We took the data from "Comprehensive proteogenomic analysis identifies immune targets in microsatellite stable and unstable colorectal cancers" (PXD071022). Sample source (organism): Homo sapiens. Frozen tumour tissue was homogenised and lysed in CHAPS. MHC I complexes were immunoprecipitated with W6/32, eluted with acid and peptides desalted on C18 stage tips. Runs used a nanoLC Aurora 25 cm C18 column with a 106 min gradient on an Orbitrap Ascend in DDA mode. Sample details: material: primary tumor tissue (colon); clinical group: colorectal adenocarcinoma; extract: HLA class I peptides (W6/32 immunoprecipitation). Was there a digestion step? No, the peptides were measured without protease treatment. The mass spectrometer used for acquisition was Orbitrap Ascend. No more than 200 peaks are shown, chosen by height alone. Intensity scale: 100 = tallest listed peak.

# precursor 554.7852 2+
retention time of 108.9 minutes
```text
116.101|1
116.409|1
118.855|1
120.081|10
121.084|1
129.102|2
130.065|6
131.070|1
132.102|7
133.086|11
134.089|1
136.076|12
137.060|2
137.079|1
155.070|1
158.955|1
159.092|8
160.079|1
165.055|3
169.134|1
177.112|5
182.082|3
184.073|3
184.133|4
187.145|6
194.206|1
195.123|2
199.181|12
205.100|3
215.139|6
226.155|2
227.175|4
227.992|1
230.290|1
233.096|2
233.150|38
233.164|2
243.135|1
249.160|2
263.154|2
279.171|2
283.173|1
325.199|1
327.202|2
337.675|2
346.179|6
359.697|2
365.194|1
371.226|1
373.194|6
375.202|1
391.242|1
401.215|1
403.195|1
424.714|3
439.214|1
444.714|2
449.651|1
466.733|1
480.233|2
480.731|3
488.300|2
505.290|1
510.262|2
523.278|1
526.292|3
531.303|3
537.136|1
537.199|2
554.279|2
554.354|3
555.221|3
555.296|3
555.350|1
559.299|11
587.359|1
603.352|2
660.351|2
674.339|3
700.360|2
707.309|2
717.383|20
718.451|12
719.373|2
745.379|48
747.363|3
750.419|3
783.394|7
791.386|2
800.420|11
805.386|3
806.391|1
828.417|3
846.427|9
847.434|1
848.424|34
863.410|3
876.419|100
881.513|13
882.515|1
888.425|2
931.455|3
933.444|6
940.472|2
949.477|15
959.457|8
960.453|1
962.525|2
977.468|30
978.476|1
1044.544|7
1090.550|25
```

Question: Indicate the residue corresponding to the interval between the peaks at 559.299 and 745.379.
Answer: The distance between the peaks is 186.080, which fits the residue mass of tryptophan (W), 186.079.

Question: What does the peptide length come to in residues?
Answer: 9 residues long.

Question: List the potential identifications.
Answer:
  APRSFWMTL	99%

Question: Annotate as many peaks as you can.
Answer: y1 132.102, y2 233.150, y7 940.472, b3 325.199, b5 559.299, b6 745.379, b6(2+) 373.194, b7 876.419, b8 977.468, y2-H2O 215.139, y3-H2O 346.179, y8-H2O(2+) 510.262, b8-H2O 959.457, b8-H2O(2+) 480.233, a5 531.303, a6 717.383, a7 848.424, a8 949.477, internal MT-CO 205.100, internal MT 233.096, internal PRSFW 674.339, internal PRSFWM 805.386, imm F 120.081, imm W 159.092, imm F+i 121.084, internal PRSFWM+i 806.391, b8-H2O+i 960.453, b8+i 978.476

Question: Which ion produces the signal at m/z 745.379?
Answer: The peak at m/z 745.379 belongs to b6, i.e. the first 6 residues (APRSFW), charge 1+.